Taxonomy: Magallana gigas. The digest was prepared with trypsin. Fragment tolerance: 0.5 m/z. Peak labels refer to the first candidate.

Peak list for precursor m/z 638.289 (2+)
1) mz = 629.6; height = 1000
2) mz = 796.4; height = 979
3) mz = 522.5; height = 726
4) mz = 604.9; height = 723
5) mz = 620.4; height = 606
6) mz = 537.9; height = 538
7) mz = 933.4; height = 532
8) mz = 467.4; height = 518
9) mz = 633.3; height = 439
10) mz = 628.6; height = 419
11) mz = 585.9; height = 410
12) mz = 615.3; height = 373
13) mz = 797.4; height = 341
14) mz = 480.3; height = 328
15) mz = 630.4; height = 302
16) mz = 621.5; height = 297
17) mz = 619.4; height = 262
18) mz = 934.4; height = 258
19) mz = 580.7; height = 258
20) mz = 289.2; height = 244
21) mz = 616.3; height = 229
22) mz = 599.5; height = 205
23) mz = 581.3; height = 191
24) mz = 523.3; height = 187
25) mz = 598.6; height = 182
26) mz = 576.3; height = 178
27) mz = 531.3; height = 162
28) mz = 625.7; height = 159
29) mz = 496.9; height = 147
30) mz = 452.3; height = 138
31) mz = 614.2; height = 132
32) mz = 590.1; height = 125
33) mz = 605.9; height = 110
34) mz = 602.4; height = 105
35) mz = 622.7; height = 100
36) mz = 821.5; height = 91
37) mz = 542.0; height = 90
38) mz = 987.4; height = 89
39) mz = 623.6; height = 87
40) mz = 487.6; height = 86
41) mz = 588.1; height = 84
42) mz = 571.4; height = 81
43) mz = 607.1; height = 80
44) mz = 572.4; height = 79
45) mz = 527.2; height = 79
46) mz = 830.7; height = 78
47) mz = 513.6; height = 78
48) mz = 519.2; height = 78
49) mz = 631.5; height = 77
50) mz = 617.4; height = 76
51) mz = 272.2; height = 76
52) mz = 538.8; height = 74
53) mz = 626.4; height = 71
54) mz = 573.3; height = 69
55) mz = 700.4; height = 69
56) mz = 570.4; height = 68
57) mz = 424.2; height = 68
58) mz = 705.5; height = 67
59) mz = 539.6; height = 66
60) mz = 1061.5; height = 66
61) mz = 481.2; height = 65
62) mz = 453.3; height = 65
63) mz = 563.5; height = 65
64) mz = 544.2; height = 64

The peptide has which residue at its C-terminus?
R, that is, arginine.

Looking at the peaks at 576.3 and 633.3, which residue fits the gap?
The distance between the peaks is 57.0, which fits the residue mass of glycine (G), 57.0.

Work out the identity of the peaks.
  289.2 y2 +NR
  519.2 y4 +TE
  576.3 y5 +G
  633.3 y6 +G
  796.4 y7 +Y
  933.4 y8 +H
  467.4 y8^2+
  1061.5 y9 +Q
  531.3 y9^2+
  480.3 b4
  700.4 b6 +YG
  987.4 b9 +GTE
  272.2 y2-NH3
  626.4 b5-NH3
  452.3 a4
  629.6 p-H2O^2+
  481.2 b4 isotope
  797.4 y7 isotope
  934.4 y8 isotope

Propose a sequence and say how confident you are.
DVQHYGGTENR - 0.99

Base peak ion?
m/z 629.6 is labelled p-H2O^2+, which refers to the whole peptide after loss of water.